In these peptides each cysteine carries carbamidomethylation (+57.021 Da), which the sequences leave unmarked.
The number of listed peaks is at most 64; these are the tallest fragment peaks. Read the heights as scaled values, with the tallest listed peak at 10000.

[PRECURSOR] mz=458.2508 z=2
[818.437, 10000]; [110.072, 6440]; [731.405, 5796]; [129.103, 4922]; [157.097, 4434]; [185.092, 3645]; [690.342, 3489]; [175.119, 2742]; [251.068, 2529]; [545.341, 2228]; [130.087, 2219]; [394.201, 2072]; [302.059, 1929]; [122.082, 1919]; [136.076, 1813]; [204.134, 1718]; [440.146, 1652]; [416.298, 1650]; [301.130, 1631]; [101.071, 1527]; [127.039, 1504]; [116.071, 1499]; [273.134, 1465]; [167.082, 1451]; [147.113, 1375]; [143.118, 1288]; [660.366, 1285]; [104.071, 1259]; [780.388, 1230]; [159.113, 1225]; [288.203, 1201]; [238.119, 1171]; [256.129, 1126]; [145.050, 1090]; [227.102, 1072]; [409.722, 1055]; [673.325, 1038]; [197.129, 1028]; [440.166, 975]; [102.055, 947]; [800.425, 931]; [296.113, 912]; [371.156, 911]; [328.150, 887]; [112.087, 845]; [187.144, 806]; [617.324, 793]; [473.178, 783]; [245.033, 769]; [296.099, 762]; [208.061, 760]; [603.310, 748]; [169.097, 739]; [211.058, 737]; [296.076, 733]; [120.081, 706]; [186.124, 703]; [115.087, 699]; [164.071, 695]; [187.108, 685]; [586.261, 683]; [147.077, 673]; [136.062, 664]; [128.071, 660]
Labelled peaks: 147.113 (y1+); 416.298 (y3+); 545.341 (y4+); 660.366 (y5+); 731.405 (y6+); 818.437 (y7+); 409.722 (y7++); 185.092 (b2+); 256.129 (b3+); 371.156 (b4+); 129.103 (y1-H2O+); 130.087 (y1-NH3+); 800.425 (y7-H2O+); 167.082 (b2-H2O+); 238.119 (b3-H2O+); 157.097 (a2+); 102.055 (immonium E); 112.087 (immonium R-NH3)
Candidate: PSADELRK
How sure: 99%
Close rivals: none found
Mods: none
Calculated monoisotopic mass: 914.4821 Da
Share of listed intensity explained: 43%
Bond coverage: 6 of 7
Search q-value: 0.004
Cleavage: one end was not made by the enzyme

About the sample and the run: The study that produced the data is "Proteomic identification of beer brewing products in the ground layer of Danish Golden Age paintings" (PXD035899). Conditions of this sample: material: painting ground layer (canvas). Proteins were proteolysed with trypsin. Instrument: Q Exactive HF, HCD.